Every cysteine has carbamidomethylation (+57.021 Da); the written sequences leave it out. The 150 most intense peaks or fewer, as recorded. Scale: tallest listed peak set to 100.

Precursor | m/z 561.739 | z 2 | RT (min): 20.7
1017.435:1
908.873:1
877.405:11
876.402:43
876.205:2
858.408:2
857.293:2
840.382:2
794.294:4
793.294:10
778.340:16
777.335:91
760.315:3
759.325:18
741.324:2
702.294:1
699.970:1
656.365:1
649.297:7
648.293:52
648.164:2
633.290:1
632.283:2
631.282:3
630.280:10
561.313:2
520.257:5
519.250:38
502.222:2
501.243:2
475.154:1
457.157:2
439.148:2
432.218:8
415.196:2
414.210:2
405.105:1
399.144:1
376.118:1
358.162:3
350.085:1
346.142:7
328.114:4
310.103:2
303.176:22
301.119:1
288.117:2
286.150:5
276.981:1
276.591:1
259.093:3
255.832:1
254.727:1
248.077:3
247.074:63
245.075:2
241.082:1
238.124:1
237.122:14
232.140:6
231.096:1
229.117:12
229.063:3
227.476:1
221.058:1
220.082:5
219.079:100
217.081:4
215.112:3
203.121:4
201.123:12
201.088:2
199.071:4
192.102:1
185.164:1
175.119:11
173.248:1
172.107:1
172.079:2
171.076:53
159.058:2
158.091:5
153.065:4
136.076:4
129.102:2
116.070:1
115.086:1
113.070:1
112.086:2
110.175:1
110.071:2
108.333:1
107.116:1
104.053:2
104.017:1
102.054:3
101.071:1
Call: DMVEESEAGR
P(correct): 99%
Alternatives: none found
Elemental formula: C43H71N13O20S
Intensity explained: 79%
Bond coverage: 8 of 9
Residues the ladder does not order: D1-M2
Fragment annotation: 175.12: y1, 232.14: y2, 303.18: y3, 432.22: y4, 519.25: y5, 648.29: y6, 777.34: y7, 876.40: y8, 247.07: b2, 346.14: b3, 158.09: y1-NH3, 215.11: y2-NH3, 286.15: y3-NH3, 414.21: y4-H2O, 415.20: y4-NH3, 501.24: y5-H2O, 502.22: y5-NH3, 630.28: y6-H2O, 759.33: y7-H2O, 760.32: y7-NH3, 229.06: b2-H2O, 219.08: a2, 199.07: ES-H2O internal, 201.09: EA internal, 201.12: VE-CO internal, 217.08: ES internal, 229.12: VE internal, 231.10: EE-CO internal, 241.08: EE-H2O internal, 259.09: EE internal, 288.12: SEA internal, 358.16: VEE internal, 102.05: immonium E, 104.05: immonium M, 112.09: immonium R-NH3, 220.08: a2 M+1, 248.08: b2 M+1, 520.26: y5 M+1, 631.28: y6-H2O M+1, 632.28: y6-H2O M+2, 633.29: y6-H2O M+3, 649.30: y6 M+1, 778.34: y7 M+1, 877.41: y8 M+1

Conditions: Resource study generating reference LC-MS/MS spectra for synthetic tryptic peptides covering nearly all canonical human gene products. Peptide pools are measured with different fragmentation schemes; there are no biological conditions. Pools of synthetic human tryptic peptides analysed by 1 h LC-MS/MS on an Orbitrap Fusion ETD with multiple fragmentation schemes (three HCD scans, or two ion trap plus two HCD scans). Sample details: run type: standard. Fragmentation method: HCD. Sample: chemically synthesised peptides.